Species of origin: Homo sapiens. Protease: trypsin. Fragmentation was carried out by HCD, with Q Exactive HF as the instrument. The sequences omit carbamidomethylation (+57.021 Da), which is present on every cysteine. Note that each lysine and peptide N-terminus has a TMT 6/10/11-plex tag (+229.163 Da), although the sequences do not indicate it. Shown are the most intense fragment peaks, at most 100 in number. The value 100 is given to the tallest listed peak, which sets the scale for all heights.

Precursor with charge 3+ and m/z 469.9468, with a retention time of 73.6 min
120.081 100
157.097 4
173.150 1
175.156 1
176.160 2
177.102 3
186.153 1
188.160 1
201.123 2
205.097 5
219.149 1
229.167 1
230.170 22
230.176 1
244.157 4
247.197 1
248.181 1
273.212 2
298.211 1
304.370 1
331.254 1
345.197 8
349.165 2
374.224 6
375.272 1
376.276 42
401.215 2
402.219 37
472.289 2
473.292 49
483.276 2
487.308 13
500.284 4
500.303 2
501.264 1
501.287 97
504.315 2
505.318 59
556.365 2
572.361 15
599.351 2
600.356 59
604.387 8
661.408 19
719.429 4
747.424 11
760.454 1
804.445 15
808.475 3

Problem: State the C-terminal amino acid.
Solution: Lysine (K).

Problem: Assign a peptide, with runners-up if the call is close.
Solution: DGVVFGVEK, probability 99%

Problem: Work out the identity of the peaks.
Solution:
376.276 → y1
505.318 → y2
604.387 → y3
661.408 → y4
808.475 → y5
345.197 → b1
402.219 → b2
501.287 → b3
600.356 → b4
747.424 → b5
804.445 → b6
487.308 → y2-H2O
244.157 → y2-H2O^2
483.276 → b3-H2O
374.224 → a2
473.292 → a3
572.361 → a4
719.429 → a5
157.097 → internal-GV
177.102 → internal-FG-CO
205.097 → internal-FG
120.081 → imm(F)
230.170 → intact tag

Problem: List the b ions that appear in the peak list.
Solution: b1, b2, b3, b4, b5 and b6.

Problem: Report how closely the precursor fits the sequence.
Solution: +0.8 ppm, based on a calculated m/z of 469.9464.

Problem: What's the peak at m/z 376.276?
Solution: At m/z 376.276: y1, corresponding to the last residue (K), charge 1+.